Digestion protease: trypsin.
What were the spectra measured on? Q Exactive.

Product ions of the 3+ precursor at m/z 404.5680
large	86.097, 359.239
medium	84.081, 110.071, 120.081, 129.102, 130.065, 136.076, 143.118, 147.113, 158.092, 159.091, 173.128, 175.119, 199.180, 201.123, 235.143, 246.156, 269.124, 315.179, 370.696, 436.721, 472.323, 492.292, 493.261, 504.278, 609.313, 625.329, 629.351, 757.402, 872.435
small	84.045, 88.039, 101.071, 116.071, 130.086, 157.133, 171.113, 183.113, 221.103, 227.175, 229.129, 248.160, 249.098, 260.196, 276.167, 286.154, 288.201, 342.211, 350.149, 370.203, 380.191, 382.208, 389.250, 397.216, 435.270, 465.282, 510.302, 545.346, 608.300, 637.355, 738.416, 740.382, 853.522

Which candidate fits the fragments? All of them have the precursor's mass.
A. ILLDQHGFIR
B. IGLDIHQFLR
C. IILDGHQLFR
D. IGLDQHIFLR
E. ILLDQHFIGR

Candidate A. Matching b and y ions: 11 for A, 4 for B, 7 for C, 4 for D and 9 for E.

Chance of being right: 99%
Fragment assignments:
84.045	Imm-Q-NH3
86.097	Imm-L/I
88.039	Imm-D
101.071	Imm-Q
110.071	Imm-H
120.081	Imm-F
158.092	y1-NH3
175.119	y1
199.180	a2
227.175	b2
288.201	y2
315.179	y5^2
370.696	y6-NH3^2
435.270	y3
436.721	y7^2
492.292	y4
493.261	y8^2
629.351	y5
740.382	y6-NH3
757.402	y6
872.435	y7
Likely co-fragmented peptide: DIKPGNLLLAR [z=3] - y2 246.156, y3 359.239, y4 472.323, b6 625.329, b7 738.416, y8 853.522